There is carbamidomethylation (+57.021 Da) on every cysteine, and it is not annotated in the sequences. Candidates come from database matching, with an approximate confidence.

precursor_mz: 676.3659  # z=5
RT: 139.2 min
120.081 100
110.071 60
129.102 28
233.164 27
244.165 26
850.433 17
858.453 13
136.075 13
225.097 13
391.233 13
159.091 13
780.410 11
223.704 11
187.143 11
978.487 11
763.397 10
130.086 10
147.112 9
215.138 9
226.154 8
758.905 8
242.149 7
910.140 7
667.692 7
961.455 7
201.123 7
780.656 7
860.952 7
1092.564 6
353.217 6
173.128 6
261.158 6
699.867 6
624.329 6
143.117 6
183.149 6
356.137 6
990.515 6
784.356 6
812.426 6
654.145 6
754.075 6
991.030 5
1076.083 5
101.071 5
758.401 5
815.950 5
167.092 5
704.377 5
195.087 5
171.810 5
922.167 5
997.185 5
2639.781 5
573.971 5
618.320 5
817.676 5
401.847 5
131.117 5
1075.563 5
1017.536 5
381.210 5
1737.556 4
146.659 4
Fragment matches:
Q immonium: 101.071
H immonium: 110.071
F immonium: 120.081
y1-H2O+: 129.102
y1-NH3+: 130.086
y1+: 147.112
internal-HG-CO: 167.092
internal-SI-CO: 173.128
internal-HG: 195.087
internal-SI: 201.123
internal-SH: 225.097
y2-H2O+: 226.154
a2+: 233.164
internal-LQ: 242.149
y2+: 244.165
b2+: 261.158
internal-SHM: 356.137
y3+: 391.233
b16+++: 573.971
y17+++: 618.320
y29^5: 624.329
y13++: 699.867
y7+: 763.397
y8+: 850.433
y16++: 858.453
y9-NH3+: 961.455
y9+: 978.487
b18++: 990.515
b20++: 1075.563
Match: IFSHMKPNSILGLSHGFLLGHLQSSGLDFPK
Match probability: 90%
Modifications: none | Elemental formula: C156H241N41O41S | Theoretical neutral mass: 3376.7754 Da | Precursor mass error: +5.2 ppm | Matched intensity: 65% | Bond coverage: 12 of 30 | Measured neutral mass: 3376.793 Da

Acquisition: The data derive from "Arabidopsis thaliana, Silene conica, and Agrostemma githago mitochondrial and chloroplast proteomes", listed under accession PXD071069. The study asks how loss of mitochondrial tRNA and ribosomal protein genes has reshaped the mitochondrial translation machinery, by comparing proteomes of purified mitochondria, purified chloroplasts and total leaf tissue across flowering plants with different mitochondrial gene content. Two biological replicates were taken per species and sample type. This subset holds the Arabidopsis thaliana purified chloroplast replicates. Digested with trypsin. Acquisition: HCD on Q Exactive HF.